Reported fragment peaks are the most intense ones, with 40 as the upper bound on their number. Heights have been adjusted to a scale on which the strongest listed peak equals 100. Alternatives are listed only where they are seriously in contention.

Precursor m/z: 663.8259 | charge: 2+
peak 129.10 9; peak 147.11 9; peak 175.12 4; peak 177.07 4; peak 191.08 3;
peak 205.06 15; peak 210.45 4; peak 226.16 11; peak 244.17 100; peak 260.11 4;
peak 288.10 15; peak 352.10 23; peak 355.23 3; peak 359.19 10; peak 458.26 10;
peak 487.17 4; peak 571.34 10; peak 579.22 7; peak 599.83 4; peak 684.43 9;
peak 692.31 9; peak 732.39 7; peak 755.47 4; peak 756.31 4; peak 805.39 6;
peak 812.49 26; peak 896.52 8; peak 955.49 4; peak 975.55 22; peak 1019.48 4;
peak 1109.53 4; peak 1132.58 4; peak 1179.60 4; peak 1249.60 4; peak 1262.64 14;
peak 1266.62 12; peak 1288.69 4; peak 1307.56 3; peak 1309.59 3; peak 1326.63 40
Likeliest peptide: M[+15.9949]GM[+15.9949]YGALIVDPK
P(correct): 99%
Modified residues: oxidation on M1 and oxidation on M3; Molecular formula: C58H95N13O18S2; Monoisotopic mass: 1325.6359 Da; Precursor mass error: +1.0 ppm; Share of listed intensity explained: 71%; Bonds covered: 11 of 11
Fragment ions: 147.11: y1, 244.17: y2, 359.19: y3, 458.26: y4, 571.34: y5, 684.43: y6, 755.47: y7, 812.49: y8, 975.55: y9, 1179.60: y11, 205.06: b2, 352.10: b3, 756.31: b7, 129.10: y1-H2O, 226.16: y2-H2O, 288.10: b3-CH4SO, 579.22: b6-CH4SO, 692.31: b7-CH4SO, 805.39: b8-CH4SO, 1019.48: b10-CH4SO, 177.07: a2, 355.23: int(GALI)

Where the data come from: The sample is from Nitrososphaera viennensis EN76. The sample: strain: EN76; material: membrane fraction; medium: freshwater medium with ammonium chloride and pyruvate; setting: continuous bioreactor culture; extract: n-dodecyl-beta-D-maltoside solubilised membrane proteins, gel bands. Proteolytic enzyme: trypsin. Instrument used: Q Exactive HF. Where isotope peaks gave a fragment's charge, it was converted to its singly charged m/z.